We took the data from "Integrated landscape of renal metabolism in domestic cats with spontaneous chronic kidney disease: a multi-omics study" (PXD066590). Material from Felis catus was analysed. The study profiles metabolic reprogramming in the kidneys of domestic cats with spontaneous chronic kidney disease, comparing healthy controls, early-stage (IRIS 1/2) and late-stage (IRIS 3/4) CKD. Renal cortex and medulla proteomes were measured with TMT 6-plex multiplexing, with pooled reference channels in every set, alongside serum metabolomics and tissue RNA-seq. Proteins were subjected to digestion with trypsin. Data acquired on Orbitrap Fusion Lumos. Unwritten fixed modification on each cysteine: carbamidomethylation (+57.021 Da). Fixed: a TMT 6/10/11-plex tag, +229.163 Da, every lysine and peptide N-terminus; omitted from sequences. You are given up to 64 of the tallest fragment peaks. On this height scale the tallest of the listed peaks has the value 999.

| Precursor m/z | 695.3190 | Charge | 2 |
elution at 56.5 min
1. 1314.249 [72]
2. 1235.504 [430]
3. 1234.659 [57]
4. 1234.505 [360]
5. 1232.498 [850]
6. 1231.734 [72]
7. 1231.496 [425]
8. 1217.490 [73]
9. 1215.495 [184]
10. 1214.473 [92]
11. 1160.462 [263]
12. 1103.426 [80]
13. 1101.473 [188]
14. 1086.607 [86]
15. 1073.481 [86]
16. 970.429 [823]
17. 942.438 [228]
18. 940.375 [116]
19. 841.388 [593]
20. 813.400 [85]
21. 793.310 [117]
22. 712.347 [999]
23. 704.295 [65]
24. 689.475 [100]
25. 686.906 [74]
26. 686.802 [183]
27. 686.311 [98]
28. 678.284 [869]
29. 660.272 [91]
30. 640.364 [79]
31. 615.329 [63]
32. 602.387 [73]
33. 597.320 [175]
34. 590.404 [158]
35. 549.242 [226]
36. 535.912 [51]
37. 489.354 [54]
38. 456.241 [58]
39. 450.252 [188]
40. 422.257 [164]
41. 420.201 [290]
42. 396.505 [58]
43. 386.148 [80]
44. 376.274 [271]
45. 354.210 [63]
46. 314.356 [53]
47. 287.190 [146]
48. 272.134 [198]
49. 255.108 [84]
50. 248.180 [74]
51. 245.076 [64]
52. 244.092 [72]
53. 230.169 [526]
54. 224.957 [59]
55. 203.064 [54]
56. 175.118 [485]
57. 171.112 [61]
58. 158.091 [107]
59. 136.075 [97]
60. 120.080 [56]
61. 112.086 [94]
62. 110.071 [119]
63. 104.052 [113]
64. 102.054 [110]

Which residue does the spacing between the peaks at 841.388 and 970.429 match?
Taking the difference yields 129.041, in agreement with glutamate (E), residue mass 129.043.

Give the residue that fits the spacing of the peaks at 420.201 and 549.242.
The distance between the peaks is 129.041, which fits the residue mass of glutamate (E), 129.043.

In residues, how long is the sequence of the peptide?
9 residues in total.

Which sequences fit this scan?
{"GYFDEEMNR": 0.99}

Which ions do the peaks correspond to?
y1	175.118
y3	420.201
y4	549.242
y5	678.284
y6	793.310
y7	940.375
b1	287.190
b2	450.252
b3	597.320
b4	712.347
b5	841.388
b6	970.429
b7	1101.473
y1-NH3	158.091
y2-NH3	272.134
y5-H2O	660.272
a2	422.257
a6	942.438
a7	1073.481
prec-H2O++	686.311
prec-NH3++	686.802
internal DE	245.076
immonium E	102.054
immonium M	104.052
immonium R-NH3	112.086
immonium F	120.080
immonium Y	136.075
cleaved tag	230.169

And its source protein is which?
Epiplakin 1 (EPPK1, A0ABI7VST6), residues 751 to 759 (not unique: other genes encoding it, 1).

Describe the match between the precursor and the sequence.
Against the calculated m/z of 695.3190, the error is +0.1 ppm.